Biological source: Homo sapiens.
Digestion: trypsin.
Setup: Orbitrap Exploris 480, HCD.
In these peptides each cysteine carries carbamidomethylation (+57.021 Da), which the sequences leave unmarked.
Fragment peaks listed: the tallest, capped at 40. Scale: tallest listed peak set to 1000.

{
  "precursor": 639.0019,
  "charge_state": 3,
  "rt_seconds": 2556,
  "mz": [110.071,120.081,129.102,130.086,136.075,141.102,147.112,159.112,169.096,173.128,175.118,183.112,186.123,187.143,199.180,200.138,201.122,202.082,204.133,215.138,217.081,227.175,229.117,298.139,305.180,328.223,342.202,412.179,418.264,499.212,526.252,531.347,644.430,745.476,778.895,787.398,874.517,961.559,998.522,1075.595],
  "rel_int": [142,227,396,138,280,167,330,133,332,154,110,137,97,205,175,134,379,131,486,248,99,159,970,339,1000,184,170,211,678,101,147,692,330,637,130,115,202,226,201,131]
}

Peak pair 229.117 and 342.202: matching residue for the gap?
The gap is 113.085, which matches leucine or isoleucine (L/I), residue mass 113.084.

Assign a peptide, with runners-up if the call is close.
IDLPAENSNSETIIITGK
Conf.: 99%

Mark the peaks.
147.112: y1; 204.133: y2; 305.180: y3; 418.264: y4; 531.347: y5; 644.430: y6; 745.476: y7; 874.517: y8; 961.559: y9; 1075.595: y10; 787.398: y15²⁺; 229.117: b2; 342.202: b3; 129.102: y1-H2O; 130.086: y1-NH3; 186.123: y2-H2O; 778.895: y15-NH3²⁺; 201.122: a2; 141.102: int. PA-CO; 169.096: int. PA; 187.143: int. TI-CO; 199.180: int. II-CO; 202.082: int. NS; 215.138: int. TI; 217.081: int. SE; 227.175: int. II; 298.139: int. PAE; 328.223: int. TII; 412.179: int. PAEN; 499.212: int. PAENS